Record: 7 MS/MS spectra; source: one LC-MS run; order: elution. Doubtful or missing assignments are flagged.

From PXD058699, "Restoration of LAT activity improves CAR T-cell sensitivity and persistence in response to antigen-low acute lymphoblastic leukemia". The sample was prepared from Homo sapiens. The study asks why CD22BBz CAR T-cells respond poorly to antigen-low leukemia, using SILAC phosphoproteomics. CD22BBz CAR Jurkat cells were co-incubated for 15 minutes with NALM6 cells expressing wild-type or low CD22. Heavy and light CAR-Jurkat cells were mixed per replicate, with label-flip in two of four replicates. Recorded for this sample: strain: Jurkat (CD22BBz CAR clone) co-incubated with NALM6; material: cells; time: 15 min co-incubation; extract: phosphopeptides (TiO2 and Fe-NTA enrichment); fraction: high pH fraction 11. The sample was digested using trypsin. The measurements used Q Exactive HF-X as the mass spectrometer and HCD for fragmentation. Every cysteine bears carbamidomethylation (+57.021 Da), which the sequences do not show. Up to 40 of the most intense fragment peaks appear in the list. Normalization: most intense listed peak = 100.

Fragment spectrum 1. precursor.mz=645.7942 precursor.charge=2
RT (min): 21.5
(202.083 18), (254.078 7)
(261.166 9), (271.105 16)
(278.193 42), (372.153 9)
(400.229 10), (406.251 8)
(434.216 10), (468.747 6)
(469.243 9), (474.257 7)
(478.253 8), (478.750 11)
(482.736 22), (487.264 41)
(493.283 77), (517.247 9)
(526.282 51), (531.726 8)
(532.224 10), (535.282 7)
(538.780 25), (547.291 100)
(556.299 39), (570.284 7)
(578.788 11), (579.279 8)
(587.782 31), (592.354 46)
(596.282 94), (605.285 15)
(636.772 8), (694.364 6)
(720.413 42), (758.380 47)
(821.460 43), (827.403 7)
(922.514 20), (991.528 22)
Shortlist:
1. SNS[Phospho]TTQVSQPR[Label:13C(6)], probability 0.95
Mods: phosphorylation on S3 and a heavy SILAC label on R11; Calculated monoisotopic mass: 1289.5708 Da; Precursor error: +2.3 ppm; Source protein: Centrosomal protein of 131 kDa (CEP131, Q9UPN4); Order not shown by the fragments: S1-N2, P10-R11
Interpreted peaks: {"b2": 202.083, "y2-NH3": 261.166, "b3-H3PO4": 271.105, "y2": 278.193, "b4-H3PO4": 372.153, "y3": 406.251, "y4": 493.283, "y5": 592.354, "y6": 720.413, "y7": 821.460, "y8": 922.514, "y9-H3PO4": 991.528}

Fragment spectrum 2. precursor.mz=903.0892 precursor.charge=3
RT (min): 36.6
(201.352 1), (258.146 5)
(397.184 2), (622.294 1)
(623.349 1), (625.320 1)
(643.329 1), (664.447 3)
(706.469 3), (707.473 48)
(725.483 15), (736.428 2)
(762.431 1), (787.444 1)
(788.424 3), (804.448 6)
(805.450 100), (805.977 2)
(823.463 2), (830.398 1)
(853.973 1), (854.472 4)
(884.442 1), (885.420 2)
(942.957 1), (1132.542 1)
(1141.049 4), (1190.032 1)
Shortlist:
1. SVAAPGNQPQPQPQQQS[Phospho]PEDDDR[Label:13C(6)]K[Label:2H(4)], probability 0.60
Interpreted peaks: {"b3": 258.146, "y14-H3PO4²⁺": 830.398, "y7": 884.442, "y16-H3PO4²⁺": 942.957, "y20-H3PO4²⁺": 1141.049, "y20²⁺": 1190.032}

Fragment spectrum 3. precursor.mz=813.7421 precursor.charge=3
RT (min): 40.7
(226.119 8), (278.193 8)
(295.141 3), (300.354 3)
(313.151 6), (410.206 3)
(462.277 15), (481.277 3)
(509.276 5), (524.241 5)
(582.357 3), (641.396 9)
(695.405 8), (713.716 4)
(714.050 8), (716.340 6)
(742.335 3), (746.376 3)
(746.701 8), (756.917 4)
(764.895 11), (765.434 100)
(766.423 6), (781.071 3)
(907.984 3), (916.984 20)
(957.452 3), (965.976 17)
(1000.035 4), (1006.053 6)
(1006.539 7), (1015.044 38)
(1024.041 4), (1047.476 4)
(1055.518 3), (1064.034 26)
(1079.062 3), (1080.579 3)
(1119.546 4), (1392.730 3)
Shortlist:
1. SPQPVPSPR[Label:13C(6)]PQSQPPHSS[Phospho]PSPR[Label:13C(6)], probability 0.75
2. SPQPVPSPR[Label:13C(6)]PQSQPPHS[Phospho]SPSPR[Label:13C(6)], probability 0.10
Source protein: Histone acetyltransferase p300 (EP300, Q09472)
Interpreted peaks (first sequence): {"int. PQ": 226.119, "y2": 278.193, "b3-H2O": 295.141, "b3": 313.151, "b4": 410.206, "y4": 462.277, "a5": 481.277, "b5": 509.276, "y9²⁺": 524.241, "y17-H3PO4²⁺": 916.984, "y17-NH3²⁺": 957.452, "y17²⁺": 965.976, "y19-H3PO4²⁺": 1015.044, "y9": 1047.476, "y19-NH3²⁺": 1055.518, "y19²⁺": 1064.034, "y20-NH3²⁺": 1119.546, "b13": 1392.730}

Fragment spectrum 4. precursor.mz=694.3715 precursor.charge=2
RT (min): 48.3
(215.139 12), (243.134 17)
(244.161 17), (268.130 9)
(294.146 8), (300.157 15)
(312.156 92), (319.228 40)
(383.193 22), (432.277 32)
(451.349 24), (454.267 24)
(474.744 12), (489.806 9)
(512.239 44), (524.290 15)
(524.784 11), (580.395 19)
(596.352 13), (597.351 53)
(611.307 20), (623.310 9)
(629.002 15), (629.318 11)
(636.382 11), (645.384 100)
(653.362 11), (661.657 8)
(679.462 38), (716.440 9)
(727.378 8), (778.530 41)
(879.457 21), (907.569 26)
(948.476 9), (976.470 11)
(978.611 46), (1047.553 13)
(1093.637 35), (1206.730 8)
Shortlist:
1. T[Phospho]LDAEVVEK[Label:2H(4)]PAK[Label:2H(4)], probability 0.99
Mods: phosphorylation on T1, a SILAC label on K9 and a SILAC label on K12; Calculated monoisotopic mass: 1386.7247 Da; Precursor error: +2.7 ppm; Source protein: Negative elongation factor A (NELFA, Q9H3P2); Order not shown by the fragments: P10-K12
Interpreted peaks: {"int. LDA": 300.157, "b3-H3PO4": 312.156, "y3": 319.228, "b4-H3PO4": 383.193, "y4": 451.349, "y9²⁺": 489.806, "b5-H3PO4": 512.239, "y5": 580.395, "b6-H3PO4": 611.307, "prec-H3PO4²⁺": 645.384, "y6": 679.462, "y7": 778.530, "y8": 907.569, "y9": 978.611, "y10": 1093.637, "y11": 1206.730}

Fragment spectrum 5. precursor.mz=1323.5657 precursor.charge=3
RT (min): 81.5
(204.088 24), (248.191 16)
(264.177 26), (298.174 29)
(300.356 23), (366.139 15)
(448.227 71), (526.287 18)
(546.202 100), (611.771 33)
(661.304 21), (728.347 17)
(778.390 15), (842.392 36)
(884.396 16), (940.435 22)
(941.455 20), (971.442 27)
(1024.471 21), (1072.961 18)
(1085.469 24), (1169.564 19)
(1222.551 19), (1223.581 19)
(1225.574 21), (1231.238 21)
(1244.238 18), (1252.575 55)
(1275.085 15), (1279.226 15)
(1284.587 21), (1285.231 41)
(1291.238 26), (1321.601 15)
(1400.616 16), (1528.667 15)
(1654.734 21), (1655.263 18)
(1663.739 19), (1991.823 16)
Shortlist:
1. R[Label:13C(6)]TS[Phospho]DPSAAVNHVSS[Phospho]TTSLGENYEDDDLVNSDEVM[Oxidation]K[Label:2H(4)], probability 0.20
2. R[Label:13C(6)]TS[Phospho]DPSAAVNHVSSTTS[Phospho]LGENYEDDDLVNSDEVM[Oxidation]K[Label:2H(4)], probability 0.15
3. R[Label:13C(6)]TS[Phospho]DPSAAVNHVSSTT[Phospho]SLGENYEDDDLVNSDEVM[Oxidation]K[Label:2H(4)], probability 0.10
4. R[Label:13C(6)]TS[Phospho]DPSAAVNHVSST[Phospho]TSLGENYEDDDLVNSDEVM[Oxidation]K[Label:2H(4)], probability 0.10
Interpreted peaks (first sequence): {"b2": 264.177, "y2": 298.174, "b4-H3PO4": 448.227, "y4": 526.287, "b4": 546.202, "b11²⁺": 611.771, "b12²⁺": 661.304, "y6": 728.347, "y7-CH4SO": 778.390, "y7": 842.392, "b18-H3PO4²⁺": 940.435, "y8": 941.455, "b9": 971.442, "b10": 1085.469, "y10": 1169.564, "b11": 1222.551, "y11": 1284.587, "b12": 1321.601, "y13": 1528.667, "y30-H2O²⁺": 1654.734, "y30²⁺": 1663.739, "y17": 1991.823}

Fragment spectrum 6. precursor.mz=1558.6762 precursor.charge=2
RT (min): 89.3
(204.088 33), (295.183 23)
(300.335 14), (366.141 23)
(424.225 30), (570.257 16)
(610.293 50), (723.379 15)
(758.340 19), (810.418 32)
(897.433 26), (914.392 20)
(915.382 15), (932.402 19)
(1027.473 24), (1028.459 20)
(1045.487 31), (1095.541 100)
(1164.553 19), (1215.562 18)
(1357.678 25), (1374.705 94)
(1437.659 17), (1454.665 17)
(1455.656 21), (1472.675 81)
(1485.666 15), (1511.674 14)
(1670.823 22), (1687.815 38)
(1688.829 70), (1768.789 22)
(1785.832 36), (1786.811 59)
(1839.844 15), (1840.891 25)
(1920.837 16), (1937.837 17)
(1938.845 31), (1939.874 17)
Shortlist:
1. NS[Phospho]VDTATSSSLSTPSEPLS[Phospho]PTSSLGEER[Label:13C(6)]N, probability 0.25
2. NSVDTATSSS[Phospho]LSTPSEPLS[Phospho]PTSSLGEER[Label:13C(6)]N, probability 0.20
3. NSVDTATSSSLST[Phospho]PSEPLS[Phospho]PTSSLGEER[Label:13C(6)]N, probability 0.15
4. NSVDTATS[Phospho]SSLSTPSEPLS[Phospho]PTSSLGEER[Label:13C(6)]N, probability 0.10
Interpreted peaks (first sequence): {"y2": 295.183, "y3": 424.225, "b6-H3PO4": 570.257, "y5": 610.293, "y6": 723.379, "b8-H3PO4": 758.340, "y7": 810.418, "y8": 897.433, "b10-H3PO4": 932.402, "b11-H3PO4": 1045.487, "y10": 1095.541, "y11-H3PO4": 1164.553, "y13-H3PO4": 1374.705, "y13-H2O": 1454.665, "y13-NH3": 1455.656, "y13": 1472.675, "y16-H3PO4": 1687.815, "y16-H3PO4 iso1": 1688.829, "y16-NH3": 1768.789, "y16": 1785.832}

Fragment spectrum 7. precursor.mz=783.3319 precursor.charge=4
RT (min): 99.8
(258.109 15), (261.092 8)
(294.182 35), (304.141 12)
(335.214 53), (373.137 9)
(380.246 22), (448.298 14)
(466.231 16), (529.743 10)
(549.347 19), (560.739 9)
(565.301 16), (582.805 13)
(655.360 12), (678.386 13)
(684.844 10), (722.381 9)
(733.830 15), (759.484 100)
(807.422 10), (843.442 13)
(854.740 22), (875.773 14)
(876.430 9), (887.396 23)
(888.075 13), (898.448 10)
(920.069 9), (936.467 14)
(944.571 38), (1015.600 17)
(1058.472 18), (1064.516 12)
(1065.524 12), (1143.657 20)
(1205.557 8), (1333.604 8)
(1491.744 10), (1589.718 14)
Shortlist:
1. AADDPEN[Deamidated]GERES[Phospho]HT[Phospho]PVSIQEEIVGDFK, probability 0.70
2. AADDPENGERES[Phospho]HT[Phospho]PVSIQ[Deamidated]EEIVGDFK, probability 0.10
3. AADDPENGERESHT[Phospho]PVS[Phospho]IQEEIVGDFK selected as M+1, probability 0.05
Source protein: Nucleosome-remodeling factor subunit BPTF (BPTF, Q12830)
Interpreted peaks (first sequence): {"b3": 258.109, "y2": 294.182, "b4": 373.137, "y4": 466.231, "y5": 565.301, "y6": 678.386, "y13-NH3²⁺": 722.381, "y7": 807.422, "b15-NH3²⁺": 875.773, "y23³⁺": 920.069, "y8": 936.467, "y9": 1064.516, "y9 iso1": 1065.524}